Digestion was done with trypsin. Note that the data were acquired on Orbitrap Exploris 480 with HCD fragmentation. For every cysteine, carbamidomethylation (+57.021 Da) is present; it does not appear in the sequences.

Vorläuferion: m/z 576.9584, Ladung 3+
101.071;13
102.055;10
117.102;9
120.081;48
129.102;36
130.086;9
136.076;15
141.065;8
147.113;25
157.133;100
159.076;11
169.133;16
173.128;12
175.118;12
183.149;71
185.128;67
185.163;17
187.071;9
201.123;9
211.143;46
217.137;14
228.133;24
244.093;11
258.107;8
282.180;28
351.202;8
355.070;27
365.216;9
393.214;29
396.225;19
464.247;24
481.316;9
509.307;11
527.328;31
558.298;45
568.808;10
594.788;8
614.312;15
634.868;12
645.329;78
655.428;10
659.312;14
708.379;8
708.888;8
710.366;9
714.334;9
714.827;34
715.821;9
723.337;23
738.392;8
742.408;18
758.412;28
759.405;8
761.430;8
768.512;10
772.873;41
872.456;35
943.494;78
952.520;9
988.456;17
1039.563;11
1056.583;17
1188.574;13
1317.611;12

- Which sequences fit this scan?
  ALVQESIYDRFMEK
Chance of being right: 99%

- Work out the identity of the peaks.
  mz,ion
101.07,Q immonium
102.06,E immonium
120.08,F immonium
129.10,y_1-H2O+
130.09,y_1-NH3+
136.08,Y immonium
147.11,y_1+
157.13,a_2+
185.13,b_2+
594.79,y_9++
659.31,y_10++
710.37,y_5+
714.33,y_11-H2O++
714.83,y_11-NH3++
723.34,y_11++
772.87,y_12++
988.46,y_7+
1188.57,y_9+
1317.61,y_10+

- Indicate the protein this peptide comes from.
  Aldehyde dehydrogenase (acoD, Q1MBC7, Rhizobium johnstonii), residues 303 to 316 (shared; other genes: 11).

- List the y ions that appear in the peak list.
  y1, y5, y7, y9, y10, y11 and y12.

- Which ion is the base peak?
  You are looking at a_2+ at m/z 157.133, which corresponds to the first 2 residues (AL), charge 1+, minus CO.

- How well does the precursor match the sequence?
  The deviation from the calculated m/z of 576.9590 is -1.1 ppm.